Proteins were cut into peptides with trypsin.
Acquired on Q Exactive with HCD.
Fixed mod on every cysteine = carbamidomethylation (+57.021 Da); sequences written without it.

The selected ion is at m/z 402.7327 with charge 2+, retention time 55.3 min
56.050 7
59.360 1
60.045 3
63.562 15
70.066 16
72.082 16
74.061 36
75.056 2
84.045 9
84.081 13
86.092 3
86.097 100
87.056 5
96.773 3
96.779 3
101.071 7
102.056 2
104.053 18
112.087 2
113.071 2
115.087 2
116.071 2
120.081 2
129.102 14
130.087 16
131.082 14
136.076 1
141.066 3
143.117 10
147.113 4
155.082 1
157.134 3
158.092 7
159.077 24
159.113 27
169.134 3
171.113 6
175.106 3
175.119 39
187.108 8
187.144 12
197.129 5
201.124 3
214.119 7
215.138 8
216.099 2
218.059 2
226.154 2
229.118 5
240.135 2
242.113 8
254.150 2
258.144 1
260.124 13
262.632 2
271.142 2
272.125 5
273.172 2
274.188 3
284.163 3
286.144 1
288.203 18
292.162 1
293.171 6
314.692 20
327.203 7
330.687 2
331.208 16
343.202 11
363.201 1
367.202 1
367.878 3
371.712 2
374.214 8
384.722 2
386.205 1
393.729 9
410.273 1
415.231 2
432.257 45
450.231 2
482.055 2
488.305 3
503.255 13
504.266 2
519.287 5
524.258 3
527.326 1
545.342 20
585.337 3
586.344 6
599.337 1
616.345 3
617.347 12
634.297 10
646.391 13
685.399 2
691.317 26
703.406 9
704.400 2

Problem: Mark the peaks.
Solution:
y1 +R: 175.119
y2 +V: 274.188
y3 +G: 331.208
y4 +T: 432.257
y5 +L: 545.342
y5^2: 273.172
y6 +T: 646.391
y7 +G: 703.406
b2 +TG: 159.077
b3 +T: 260.124
y1-NH3: 158.092
y4-NH3: 415.231
y5-H2O: 527.326
y6-H2O^2: 314.692
y7-H2O: 685.399
y7-H2O^2: 343.202
b2-H2O: 141.066
b3-H2O: 242.113
a1: 74.061
a2: 131.082
precursor-H2O^2: 393.729
int TL-CO: 187.144
int TL-H2O: 197.129
int TL: 215.138
int TGV-H2O: 240.135
int TGV: 258.144
immonium V: 72.082
immonium L/I: 86.097
immonium R-NH3: 112.087

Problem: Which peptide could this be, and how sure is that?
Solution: TGTLTGVR
Confidence: 98%

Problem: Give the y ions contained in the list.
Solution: y1, y2, y3, y4, y5, y6 and y7.